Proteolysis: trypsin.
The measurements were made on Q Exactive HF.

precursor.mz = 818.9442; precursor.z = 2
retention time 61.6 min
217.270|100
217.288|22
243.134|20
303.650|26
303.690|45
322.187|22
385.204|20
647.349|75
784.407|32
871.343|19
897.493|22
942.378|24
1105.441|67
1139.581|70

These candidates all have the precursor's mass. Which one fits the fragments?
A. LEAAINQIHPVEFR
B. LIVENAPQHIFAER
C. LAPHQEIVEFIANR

Option A, LEAAINQIHPVEFR. Series b and y, matched ions: 7 for A, 0 for B and 0 for C.

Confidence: high, 99%
Matched peaks:
m/z 322.187: y2
m/z 647.349: y5
m/z 784.407: y6
m/z 897.493: y7
m/z 1139.581: y9
m/z 243.134: b2
m/z 385.204: b4